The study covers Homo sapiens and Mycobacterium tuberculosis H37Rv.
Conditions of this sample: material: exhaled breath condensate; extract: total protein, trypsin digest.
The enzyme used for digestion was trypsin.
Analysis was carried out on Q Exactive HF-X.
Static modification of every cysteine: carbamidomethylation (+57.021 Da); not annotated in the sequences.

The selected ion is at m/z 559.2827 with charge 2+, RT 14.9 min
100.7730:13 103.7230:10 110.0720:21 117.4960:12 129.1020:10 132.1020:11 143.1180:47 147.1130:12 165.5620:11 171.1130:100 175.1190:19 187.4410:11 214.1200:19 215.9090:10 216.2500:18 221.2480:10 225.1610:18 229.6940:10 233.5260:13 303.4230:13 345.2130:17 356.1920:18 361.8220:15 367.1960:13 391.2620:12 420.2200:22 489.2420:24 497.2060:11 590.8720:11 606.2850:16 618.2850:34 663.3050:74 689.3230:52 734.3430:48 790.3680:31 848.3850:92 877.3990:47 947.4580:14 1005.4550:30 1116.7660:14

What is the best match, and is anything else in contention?
VAVNAGADSTGR (0.99)

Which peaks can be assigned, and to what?
  143.1180 a2
  171.1130 b2
  175.1190 y1
  214.1200 VN internal
  356.1920 AVNA internal
  367.1960 b4-NH3
  420.2200 y4
  606.2850 y6
  663.3050 y7
  734.3430 y8
  848.3850 y9
  947.4580 y10

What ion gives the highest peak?
At m/z 171.1130 the ion is b2, which denotes the first 2 residues (VA), charge 1+.

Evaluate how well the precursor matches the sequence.
The mass error is -1.3 ppm, as the calculated m/z is 559.2835.